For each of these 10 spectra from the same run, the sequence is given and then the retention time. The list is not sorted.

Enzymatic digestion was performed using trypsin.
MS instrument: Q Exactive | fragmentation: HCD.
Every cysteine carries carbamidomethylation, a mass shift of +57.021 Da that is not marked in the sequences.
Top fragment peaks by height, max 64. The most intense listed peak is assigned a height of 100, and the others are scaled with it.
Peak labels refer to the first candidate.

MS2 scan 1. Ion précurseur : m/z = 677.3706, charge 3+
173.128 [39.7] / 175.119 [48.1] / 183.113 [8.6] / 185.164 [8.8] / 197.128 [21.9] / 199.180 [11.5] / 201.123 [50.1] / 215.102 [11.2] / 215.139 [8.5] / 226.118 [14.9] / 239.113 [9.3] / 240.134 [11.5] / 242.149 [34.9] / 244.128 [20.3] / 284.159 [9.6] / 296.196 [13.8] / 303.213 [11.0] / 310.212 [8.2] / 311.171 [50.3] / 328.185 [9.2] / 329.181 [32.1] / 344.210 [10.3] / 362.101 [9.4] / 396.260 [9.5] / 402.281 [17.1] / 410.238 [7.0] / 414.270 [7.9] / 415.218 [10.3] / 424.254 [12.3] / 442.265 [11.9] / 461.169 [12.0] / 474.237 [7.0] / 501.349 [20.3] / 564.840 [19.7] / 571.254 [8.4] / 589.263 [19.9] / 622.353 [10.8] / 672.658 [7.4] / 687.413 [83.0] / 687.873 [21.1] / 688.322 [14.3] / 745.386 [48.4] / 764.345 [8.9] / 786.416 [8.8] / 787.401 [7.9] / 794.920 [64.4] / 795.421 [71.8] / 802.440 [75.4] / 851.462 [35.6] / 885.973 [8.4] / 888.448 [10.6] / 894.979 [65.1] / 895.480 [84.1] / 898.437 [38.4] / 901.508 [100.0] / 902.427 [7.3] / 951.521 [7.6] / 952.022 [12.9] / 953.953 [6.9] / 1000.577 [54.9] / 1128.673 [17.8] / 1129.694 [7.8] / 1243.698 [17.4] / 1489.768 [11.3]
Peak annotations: 175.119 -> y1 +R, 303.213 -> y2 +K, 402.281 -> y3 +V, 501.349 -> y4 +V, 687.413 -> y6 +GE, 344.210 -> y6^2, 802.440 -> y7 +D, 901.508 -> y8 +V, 1000.577 -> y9 +V, 1128.673 -> y10 +K, 564.840 -> y10^2, 1243.698 -> y11 +D, 622.353 -> y11^2, 687.873 -> y12^2 +M, 1489.768 -> y13 +D, 745.386 -> y13^2, 794.920 -> y14^2 +V, 851.462 -> y15^2 +L, 894.979 -> y16^2 +S, 951.521 -> y17^2 +L, 242.149 -> b3 +GAL, 329.181 -> b4 +S, 442.265 -> b5 +L, 787.401 -> b8 +VDM, 902.427 -> b9 +D, 885.973 -> y16-18^2, 311.171 -> b4-18, 424.254 -> b5-18, 414.270 -> a5, 173.128 -> LS-28 internal, 183.113 -> LS-18 internal, 201.123 -> LS internal, 215.102 -> VD internal, 244.128 -> DK internal, 328.185 -> LVD internal, 362.101 -> DMD internal, 415.218 -> SLVD internal, 461.169 -> VDMD internal, 474.237 -> MDKV internal, 795.421 -> y14^2 isotope, 895.480 -> y16^2 isotope, 952.022 -> y17^2 isotope
Ranking: {"GALSLVDMDKVVDGEVVKR": "firm"}
Eluted at 25.4 min

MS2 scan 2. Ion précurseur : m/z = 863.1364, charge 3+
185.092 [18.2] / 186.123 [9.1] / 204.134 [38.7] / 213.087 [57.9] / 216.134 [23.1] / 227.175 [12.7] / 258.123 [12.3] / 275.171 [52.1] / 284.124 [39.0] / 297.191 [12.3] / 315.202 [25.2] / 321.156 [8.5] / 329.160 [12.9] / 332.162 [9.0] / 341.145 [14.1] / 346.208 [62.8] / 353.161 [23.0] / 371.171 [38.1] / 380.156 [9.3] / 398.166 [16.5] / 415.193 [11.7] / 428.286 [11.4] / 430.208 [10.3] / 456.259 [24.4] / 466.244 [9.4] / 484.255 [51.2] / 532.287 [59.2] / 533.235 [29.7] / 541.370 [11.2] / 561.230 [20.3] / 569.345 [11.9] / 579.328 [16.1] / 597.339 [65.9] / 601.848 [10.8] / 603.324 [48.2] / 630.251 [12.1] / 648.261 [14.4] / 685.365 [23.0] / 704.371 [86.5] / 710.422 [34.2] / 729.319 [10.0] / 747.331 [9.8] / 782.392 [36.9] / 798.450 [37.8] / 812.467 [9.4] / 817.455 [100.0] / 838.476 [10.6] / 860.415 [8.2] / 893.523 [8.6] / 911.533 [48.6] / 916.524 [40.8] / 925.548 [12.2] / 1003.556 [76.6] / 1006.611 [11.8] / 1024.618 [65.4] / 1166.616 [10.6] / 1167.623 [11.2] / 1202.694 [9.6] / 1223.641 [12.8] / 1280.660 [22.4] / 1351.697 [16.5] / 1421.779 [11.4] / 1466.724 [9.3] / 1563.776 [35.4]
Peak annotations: 204.134 -> y2 +GK, 275.171 -> y3 +A, 346.208 -> y4 +A, 532.287 -> y5 +W, 603.324 -> y6 +A, 704.371 -> y7 +T, 817.455 -> y8 +L, 916.524 -> y9 +V, 1003.556 -> y10 +S, 1166.616 -> y11 +Y, 1223.641 -> y12 +G, 1280.660 -> y13 +G, 1351.697 -> y14 +A, 1466.724 -> y15 +D, 1563.776 -> y16 +P, 782.392 -> y16^2, 216.134 -> b2 +SK, 315.202 -> b3 +V, 685.365 -> b6 +PSW, 798.450 -> b7 +I, 911.533 -> b8 +L, 1024.618 -> b9 +I, 1421.779 -> b14, 186.123 -> y2-18, 297.191 -> b3-18, 893.523 -> b8-18, 1006.611 -> b9-18, 185.092 -> PS internal, 213.087 -> PD internal, 227.175 -> IL internal, 258.123 -> AW internal, 284.124 -> PDA internal, 329.160 -> AWA internal, 341.145 -> PDAG internal, 353.161 -> PSW-18 internal, 371.171 -> PSW internal, 398.166 -> PDAGG internal, 430.208 -> TAWA internal, 484.255 -> PSWI internal, 561.230 -> PDAGGY internal, 597.339 -> PSWIL internal, 710.422 -> PSWILI internal, 1167.623 -> y11 isotope
Ranking: {"SKVPSWILIPDAGGYSVLTAWAAGK": "firm"}
Eluted at 50.3 min

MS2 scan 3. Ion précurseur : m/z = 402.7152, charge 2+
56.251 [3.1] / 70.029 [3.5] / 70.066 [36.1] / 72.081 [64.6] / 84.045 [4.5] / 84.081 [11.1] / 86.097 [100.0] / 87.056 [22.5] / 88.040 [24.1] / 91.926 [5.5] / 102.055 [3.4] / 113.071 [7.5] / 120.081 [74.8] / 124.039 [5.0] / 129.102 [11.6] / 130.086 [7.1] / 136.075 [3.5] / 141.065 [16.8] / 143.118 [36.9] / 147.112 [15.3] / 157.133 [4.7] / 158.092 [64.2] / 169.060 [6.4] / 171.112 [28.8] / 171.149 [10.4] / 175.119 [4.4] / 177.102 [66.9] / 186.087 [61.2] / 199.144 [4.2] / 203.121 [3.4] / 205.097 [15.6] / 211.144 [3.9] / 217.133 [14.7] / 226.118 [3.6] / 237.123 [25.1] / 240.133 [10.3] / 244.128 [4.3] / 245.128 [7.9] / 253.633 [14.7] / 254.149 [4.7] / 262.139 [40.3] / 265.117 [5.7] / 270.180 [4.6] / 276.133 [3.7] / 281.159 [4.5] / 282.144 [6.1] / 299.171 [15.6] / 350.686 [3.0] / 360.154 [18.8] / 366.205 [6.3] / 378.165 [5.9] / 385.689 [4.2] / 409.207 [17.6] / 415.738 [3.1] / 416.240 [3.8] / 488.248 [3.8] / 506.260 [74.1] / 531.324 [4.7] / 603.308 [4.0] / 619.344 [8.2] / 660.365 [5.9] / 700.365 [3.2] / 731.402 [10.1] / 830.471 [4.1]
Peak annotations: 147.112 -> y1 +K, 262.139 -> y2 +D, 409.207 -> y3 +F, 506.260 -> y4 +P, 253.633 -> y4^2, 619.344 -> y5 +I, 186.087 -> b2 +NA, 299.171 -> b3 +I, 129.102 -> y1-18, 130.086 -> y1-17, 244.128 -> y2-18, 488.248 -> y4-18, 169.060 -> b2-17, 281.159 -> b3-18, 282.144 -> b3-17, 87.056 -> a1, 158.092 -> a2, 211.144 -> IP internal, 217.133 -> PF-28 internal, 245.128 -> PF internal, 360.154 -> PFD internal, 70.066 -> immonium P, 84.081 -> immonium K-17, 86.097 -> immonium L/I, 88.040 -> immonium D, 120.081 -> immonium F
Ranking: {"NAIPFDK": "firm"}
Eluted at 14.2 min

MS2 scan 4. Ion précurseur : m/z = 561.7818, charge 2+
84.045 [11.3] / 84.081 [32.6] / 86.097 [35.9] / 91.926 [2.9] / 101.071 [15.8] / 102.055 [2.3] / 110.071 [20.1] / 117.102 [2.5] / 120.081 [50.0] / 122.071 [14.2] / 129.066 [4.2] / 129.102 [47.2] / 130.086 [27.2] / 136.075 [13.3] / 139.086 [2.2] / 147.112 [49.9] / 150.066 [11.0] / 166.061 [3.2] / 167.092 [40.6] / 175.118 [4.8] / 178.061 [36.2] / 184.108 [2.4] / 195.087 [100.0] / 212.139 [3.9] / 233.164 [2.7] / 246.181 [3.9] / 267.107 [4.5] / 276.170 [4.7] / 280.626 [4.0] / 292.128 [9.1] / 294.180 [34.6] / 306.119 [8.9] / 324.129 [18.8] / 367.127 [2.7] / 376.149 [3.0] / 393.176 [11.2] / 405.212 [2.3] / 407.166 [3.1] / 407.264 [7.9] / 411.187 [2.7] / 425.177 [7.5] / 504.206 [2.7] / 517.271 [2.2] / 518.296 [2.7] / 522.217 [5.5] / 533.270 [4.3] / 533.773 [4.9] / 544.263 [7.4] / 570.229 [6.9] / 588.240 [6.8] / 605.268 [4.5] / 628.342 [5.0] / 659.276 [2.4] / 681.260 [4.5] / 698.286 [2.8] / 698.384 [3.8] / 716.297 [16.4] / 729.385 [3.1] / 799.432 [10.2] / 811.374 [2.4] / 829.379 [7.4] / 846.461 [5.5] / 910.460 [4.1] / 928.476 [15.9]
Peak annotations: 147.112 -> y1 +K, 294.180 -> y2 +F, 407.264 -> y3 +I, 698.384 -> y5 +YQ, 799.432 -> y6 +T, 928.476 -> y7 +E, 533.270 -> y8^2 +H, 195.087 -> b2 +GH, 324.129 -> b3 +E, 425.177 -> b4 +T, 588.240 -> b5 +Y, 716.297 -> b6 +Q, 829.379 -> b7 +I, 129.102 -> y1-18, 130.086 -> y1-17, 276.170 -> y2-18, 518.296 -> y4-17, 910.460 -> y7-18, 306.119 -> b3-18, 407.166 -> b4-18, 570.229 -> b5-18, 698.286 -> b6-18, 811.374 -> b7-18, 167.092 -> a2, 267.107 -> HE internal, 292.128 -> YQ internal, 393.176 -> TYQ internal, 405.212 -> YQI internal, 522.217 -> ETYQ internal, 84.045 -> immonium E-18, 84.081 -> immonium K-17, 86.097 -> immonium L/I, 101.071 -> immonium Q, 102.055 -> immonium E, 110.071 -> immonium H, 120.081 -> immonium F, 136.075 -> immonium Y, 533.773 -> y8^2 isotope
Ranking: {"GHETYQIFK": "firm"}
Eluted at 13.5 min

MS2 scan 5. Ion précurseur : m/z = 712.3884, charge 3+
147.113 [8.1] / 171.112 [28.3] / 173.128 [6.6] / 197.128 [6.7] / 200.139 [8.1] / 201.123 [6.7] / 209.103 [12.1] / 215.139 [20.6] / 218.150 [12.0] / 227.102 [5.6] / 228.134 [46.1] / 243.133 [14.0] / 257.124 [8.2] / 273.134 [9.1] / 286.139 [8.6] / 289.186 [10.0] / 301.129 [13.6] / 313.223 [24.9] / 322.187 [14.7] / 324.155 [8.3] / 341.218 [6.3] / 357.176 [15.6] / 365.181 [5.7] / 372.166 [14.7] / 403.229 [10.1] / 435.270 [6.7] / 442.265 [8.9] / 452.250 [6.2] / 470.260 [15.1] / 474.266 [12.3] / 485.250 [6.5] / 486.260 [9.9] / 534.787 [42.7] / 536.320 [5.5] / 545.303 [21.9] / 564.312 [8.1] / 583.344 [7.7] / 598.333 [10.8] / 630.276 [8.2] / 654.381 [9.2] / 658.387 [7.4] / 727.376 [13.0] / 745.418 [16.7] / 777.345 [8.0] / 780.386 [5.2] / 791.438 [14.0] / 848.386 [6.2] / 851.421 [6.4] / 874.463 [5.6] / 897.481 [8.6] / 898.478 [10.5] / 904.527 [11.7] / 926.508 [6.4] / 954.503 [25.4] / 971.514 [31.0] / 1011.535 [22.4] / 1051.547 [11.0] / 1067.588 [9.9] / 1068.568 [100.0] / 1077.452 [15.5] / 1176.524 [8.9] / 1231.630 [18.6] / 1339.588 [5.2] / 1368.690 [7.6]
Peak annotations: 147.113 -> y1 +K, 218.150 -> y2 +A, 289.186 -> y3 +A, 403.229 -> y4 +N, 474.266 -> y5 +A, 545.303 -> y6 +A, 658.387 -> y7 +L, 745.418 -> y8 +S, 874.463 -> y9 +E, 971.514 -> y10 +P, 486.260 -> y10^2, 1068.568 -> y11 +P, 534.787 -> y11^2, 1231.630 -> y12 +Y, 1368.690 -> y13 +H, 1011.535 -> y20^2, 171.112 -> b2 +IG, 228.134 -> b3 +G, 341.218 -> b4 +L, 470.260 -> b5 +E, 583.344 -> b6 +L, 904.527 -> b9 +LAH, 1067.588 -> b10 +Y, 201.123 -> y2-17, 1051.547 -> y11-17, 452.250 -> b5-18, 200.139 -> a3, 313.223 -> a4, 442.265 -> a5, 209.103 -> AH internal, 215.139 -> LE-28 internal, 227.102 -> PE internal, 243.133 -> LE internal, 257.124 -> AAN internal, 273.134 -> HY-28 internal, 301.129 -> HY internal, 322.187 -> LAH internal, 324.155 -> PPE internal, 357.176 -> GGLE internal, 372.166 -> AHY internal, 435.270 -> LLAH internal, 485.250 -> LAHY internal
Ranking: {"IGGLELLAHYPPESLAANAAK": "firm"}
Eluted at 32.1 min

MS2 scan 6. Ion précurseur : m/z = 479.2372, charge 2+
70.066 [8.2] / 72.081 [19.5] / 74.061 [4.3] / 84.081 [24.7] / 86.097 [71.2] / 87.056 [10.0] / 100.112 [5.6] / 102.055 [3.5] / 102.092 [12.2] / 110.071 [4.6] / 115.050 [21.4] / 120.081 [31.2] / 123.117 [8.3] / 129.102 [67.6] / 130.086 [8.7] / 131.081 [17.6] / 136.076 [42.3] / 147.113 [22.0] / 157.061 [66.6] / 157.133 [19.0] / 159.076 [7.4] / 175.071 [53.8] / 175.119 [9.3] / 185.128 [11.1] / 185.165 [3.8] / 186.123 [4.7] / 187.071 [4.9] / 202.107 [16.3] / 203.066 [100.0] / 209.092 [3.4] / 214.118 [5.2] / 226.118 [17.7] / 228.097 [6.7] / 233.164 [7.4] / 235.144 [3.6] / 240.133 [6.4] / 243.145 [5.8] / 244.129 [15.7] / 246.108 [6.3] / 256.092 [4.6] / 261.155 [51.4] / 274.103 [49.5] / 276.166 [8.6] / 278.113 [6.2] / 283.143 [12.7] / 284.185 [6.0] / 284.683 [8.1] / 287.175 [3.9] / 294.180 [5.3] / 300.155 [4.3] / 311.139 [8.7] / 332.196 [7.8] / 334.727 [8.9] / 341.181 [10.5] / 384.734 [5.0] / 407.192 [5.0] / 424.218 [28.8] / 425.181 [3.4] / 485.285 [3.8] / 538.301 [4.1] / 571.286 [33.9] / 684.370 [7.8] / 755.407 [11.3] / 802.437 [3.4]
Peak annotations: 147.113 -> y1 +K, 261.155 -> y2 +N, 424.218 -> y3 +Y, 571.286 -> y4 +F, 684.370 -> y5 +L, 755.407 -> y6 +A, 203.066 -> b2 +SD, 274.103 -> b3 +A, 129.102 -> y1-18, 130.086 -> y1-17, 243.145 -> y2-18, 244.129 -> y2-17, 407.192 -> y3-17, 256.092 -> b3-18, 175.071 -> a2, 246.108 -> a3, 157.133 -> AL-28 internal, 159.076 -> DA-28 internal, 185.128 -> AL internal, 187.071 -> DA internal, 278.113 -> YN internal, 283.143 -> FY-28 internal, 300.155 -> DAL internal, 311.139 -> FY internal, 332.196 -> ALF internal, 425.181 -> FYN internal, 84.081 -> immonium K-17, 86.097 -> immonium L/I, 87.056 -> immonium N, 120.081 -> immonium F, 136.076 -> immonium Y
Ranking: {"SDALFYNK": "firm"}
Eluted at 15.0 min

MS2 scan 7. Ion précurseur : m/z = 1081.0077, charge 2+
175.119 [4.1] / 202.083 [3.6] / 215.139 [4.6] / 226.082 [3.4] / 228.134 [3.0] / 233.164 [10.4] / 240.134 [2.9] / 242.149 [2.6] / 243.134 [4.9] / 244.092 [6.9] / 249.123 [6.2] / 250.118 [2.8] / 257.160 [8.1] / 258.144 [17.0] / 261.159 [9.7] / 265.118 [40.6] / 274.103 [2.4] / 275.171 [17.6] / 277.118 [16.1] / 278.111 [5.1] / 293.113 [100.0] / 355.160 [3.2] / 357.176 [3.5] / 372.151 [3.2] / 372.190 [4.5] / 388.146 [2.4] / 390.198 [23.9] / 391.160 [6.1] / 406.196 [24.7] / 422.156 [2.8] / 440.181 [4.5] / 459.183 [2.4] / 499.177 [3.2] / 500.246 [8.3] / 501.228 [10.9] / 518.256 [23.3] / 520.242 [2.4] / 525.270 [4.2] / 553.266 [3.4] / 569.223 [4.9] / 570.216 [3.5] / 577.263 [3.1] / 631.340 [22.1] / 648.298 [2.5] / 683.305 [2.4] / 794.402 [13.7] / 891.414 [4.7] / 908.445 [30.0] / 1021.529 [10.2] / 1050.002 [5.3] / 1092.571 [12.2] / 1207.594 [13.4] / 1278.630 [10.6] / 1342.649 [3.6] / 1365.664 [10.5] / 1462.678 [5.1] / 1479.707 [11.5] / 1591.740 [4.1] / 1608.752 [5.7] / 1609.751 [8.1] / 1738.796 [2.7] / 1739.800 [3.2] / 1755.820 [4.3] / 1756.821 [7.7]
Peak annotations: 275.171 -> y2 +QK, 390.198 -> y3 +D, 518.256 -> y4 +Q, 631.340 -> y5 +L, 794.402 -> y6 +Y, 908.445 -> y7 +N, 1021.529 -> y8 +I, 1092.571 -> y9 +A, 1207.594 -> y10 +D, 1278.630 -> y11 +A, 1365.664 -> y12 +S, 1479.707 -> y13 +N, 1608.752 -> y14 +E, 1755.820 -> y15 +F, 293.113 -> b2 +YE, 406.196 -> b3 +I, 553.266 -> b4 +F, 257.160 -> y2-18, 258.144 -> y2-17, 372.190 -> y3-18, 500.246 -> y4-18, 501.228 -> y4-17, 891.414 -> y7-17, 1462.678 -> y13-17, 1738.796 -> y15-17, 265.118 -> a2, 525.270 -> a4, 202.083 -> NS internal, 215.139 -> EI-28 internal, 226.082 -> EN-18 internal, 228.134 -> IN internal, 233.164 -> IF-28 internal, 242.149 -> LQ internal, 243.134 -> EI internal, 244.092 -> EN internal, 249.123 -> FE-28 internal, 250.118 -> NY-28 internal, 261.159 -> IF internal, 274.103 -> SAD internal, 277.118 -> FE internal, 278.111 -> NY internal, 357.176 -> LQD internal, 372.151 -> QDQ internal, 388.146 -> NSAD internal, 391.160 -> FEN internal, 520.242 -> YLQD internal, 1609.751 -> y14 isotope, 1739.800 -> y15-17 isotope, 1756.821 -> y15 isotope
Ranking: {"YEIFENSADAINYLQDQK": "firm"}
Eluted at 36.1 min

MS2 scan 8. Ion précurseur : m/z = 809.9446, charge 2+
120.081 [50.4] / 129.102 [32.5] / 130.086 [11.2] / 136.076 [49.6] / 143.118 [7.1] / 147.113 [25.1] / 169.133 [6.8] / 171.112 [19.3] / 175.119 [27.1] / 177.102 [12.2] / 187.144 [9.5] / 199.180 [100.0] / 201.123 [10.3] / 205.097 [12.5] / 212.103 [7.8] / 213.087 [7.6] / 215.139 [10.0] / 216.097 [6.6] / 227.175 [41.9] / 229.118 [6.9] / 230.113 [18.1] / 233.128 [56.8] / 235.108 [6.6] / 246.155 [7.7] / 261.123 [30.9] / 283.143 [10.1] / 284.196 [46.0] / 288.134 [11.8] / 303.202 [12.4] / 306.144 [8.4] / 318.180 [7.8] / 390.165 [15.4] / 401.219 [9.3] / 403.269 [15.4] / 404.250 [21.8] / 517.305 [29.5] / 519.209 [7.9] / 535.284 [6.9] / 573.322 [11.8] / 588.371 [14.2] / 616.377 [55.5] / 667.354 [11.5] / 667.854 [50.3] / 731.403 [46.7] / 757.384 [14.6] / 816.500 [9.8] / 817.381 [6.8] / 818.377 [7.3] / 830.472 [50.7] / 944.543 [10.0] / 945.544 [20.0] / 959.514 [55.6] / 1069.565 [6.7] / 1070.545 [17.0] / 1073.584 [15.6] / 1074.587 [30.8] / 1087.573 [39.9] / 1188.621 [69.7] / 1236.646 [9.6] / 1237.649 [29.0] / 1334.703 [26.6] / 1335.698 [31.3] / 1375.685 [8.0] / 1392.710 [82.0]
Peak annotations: 175.119 -> y1 +R, 246.155 -> y2 +A, 517.305 -> y5 +GTL, 616.377 -> y6 +V, 731.403 -> y7 +D, 830.472 -> y8 +V, 959.514 -> y9 +E, 1087.573 -> y10 +Q, 1188.621 -> y11 +T, 1335.698 -> y12 +F, 1392.710 -> y13 +G, 227.175 -> b2 +II, 284.196 -> b3 +G, 1069.565 -> y10-18, 1070.545 -> y10-17, 535.284 -> y10-18^2, 1375.685 -> y13-17, 199.180 -> a2, 143.118 -> IG-28 internal, 171.112 -> IG internal, 177.102 -> GF-28 internal, 187.144 -> TL-28 internal, 201.123 -> EV-28 internal, 205.097 -> GF internal, 212.103 -> TQ-18 internal, 215.139 -> TL internal, 229.118 -> EV internal, 230.113 -> TQ internal, 288.134 -> GFT-18 internal, 306.144 -> GFT internal, 318.180 -> IGF internal, 120.081 -> immonium F
Ranking: {"IIGFTQEVDVGTLAR": "firm"}
Eluted at 32.9 min

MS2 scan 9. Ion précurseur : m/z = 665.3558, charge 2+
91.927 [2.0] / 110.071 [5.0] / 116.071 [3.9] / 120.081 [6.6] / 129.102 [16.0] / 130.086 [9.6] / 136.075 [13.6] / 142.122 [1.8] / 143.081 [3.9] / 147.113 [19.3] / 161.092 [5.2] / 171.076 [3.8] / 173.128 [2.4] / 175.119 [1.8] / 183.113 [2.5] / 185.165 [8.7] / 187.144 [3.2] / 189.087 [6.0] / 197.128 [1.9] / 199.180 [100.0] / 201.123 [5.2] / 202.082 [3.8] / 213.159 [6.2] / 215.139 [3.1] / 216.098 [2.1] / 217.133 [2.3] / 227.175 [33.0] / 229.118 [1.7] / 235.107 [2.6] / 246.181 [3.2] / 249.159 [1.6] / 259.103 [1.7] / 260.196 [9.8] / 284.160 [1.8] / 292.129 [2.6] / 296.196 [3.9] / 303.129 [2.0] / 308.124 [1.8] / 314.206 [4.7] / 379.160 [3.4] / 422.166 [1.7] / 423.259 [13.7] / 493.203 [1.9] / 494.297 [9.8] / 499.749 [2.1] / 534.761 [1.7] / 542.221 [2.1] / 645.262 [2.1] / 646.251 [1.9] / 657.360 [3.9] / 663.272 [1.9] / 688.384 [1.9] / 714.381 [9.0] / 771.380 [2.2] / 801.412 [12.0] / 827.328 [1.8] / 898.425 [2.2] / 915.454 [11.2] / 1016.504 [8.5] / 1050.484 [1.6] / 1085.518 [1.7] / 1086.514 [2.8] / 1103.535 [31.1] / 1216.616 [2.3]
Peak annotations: 147.113 -> y1 +K, 260.196 -> y2 +L, 423.259 -> y3 +Y, 494.297 -> y4 +A, 657.360 -> y5 +Y, 714.381 -> y6 +G, 801.412 -> y7 +S, 915.454 -> y8 +N, 1016.504 -> y9 +T, 1103.535 -> y10 +S, 1216.616 -> y11 +L, 227.175 -> b2 +LL, 314.206 -> b3 +S, 129.102 -> y1-18, 130.086 -> y1-17, 898.425 -> y8-17, 499.749 -> y9-18^2, 1085.518 -> y10-18, 1086.514 -> y10-17, 296.196 -> b3-18, 199.180 -> a2, 161.092 -> ST-28 internal, 171.076 -> ST-18 internal, 173.128 -> LS-28 internal, 183.113 -> LS-18 internal, 189.087 -> ST internal, 201.123 -> LS internal, 202.082 -> NS internal, 216.098 -> TN internal, 235.107 -> YA internal, 259.103 -> NSG internal, 292.129 -> GYA internal, 303.129 -> STN internal, 308.124 -> SGY internal, 379.160 -> SGYA internal, 422.166 -> NSGY internal, 136.075 -> immonium Y
Ranking: {"LLSTNSGYAYLK": "firm"}
Eluted at 18.6 min

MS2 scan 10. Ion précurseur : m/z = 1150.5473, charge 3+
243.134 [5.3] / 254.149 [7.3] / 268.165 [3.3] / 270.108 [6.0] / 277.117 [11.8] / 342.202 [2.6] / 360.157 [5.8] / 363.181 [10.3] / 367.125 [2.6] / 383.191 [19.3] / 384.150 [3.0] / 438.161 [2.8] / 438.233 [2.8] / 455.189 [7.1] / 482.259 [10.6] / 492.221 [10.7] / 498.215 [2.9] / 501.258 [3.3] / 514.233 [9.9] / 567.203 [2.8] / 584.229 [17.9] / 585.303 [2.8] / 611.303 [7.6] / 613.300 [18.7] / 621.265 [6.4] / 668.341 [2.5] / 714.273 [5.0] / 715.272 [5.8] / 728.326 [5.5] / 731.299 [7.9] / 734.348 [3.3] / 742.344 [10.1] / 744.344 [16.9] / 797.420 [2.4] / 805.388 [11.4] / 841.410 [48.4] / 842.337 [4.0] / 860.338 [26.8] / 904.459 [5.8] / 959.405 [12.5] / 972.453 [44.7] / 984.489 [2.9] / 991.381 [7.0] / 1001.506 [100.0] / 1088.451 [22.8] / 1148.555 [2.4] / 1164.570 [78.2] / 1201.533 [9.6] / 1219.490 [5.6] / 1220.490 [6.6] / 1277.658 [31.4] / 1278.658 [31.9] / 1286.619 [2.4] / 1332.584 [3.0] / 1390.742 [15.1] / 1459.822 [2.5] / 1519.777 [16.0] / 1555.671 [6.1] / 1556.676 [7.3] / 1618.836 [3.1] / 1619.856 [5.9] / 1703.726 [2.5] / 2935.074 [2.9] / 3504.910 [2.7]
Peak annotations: 363.181 -> y3 +GMR, 492.221 -> y4 +E, 621.265 -> y5 +E, 734.348 -> y6 +L, 805.388 -> y7 +A, 904.459 -> y8 +V, 1001.506 -> y9 +P, 501.258 -> y9^2, 1164.570 -> y10 +Y, 1277.658 -> y11 +I, 1390.742 -> y12 +L, 1519.777 -> y13 +E, 1618.836 -> y14 +V, 383.191 -> b4, 482.259 -> b5 +V, 611.303 -> b6 +E, 742.344 -> b7 +M, 841.410 -> b8 +V, 972.453 -> b9 +M, 1555.671 -> b15, 984.489 -> y9-17, 243.134 -> EL internal, 254.149 -> PGV internal, 268.165 -> PVA internal, 270.108 -> DPG internal, 277.117 -> EF internal, 342.202 -> VEL internal, 360.157 -> VEM internal, 384.150 -> PGDN internal, 455.189 -> PGDNA internal, 514.233 -> PGVEM internal, 584.229 -> PGDNAE internal, 613.300 -> PGVEMV internal, 1278.658 -> y11 isotope, 1556.676 -> b15 isotope
Ranking: {"LDPGVEMVMPGDNAEFEVELIYPVALEEGMR": "firm"}
Eluted at 66.8 min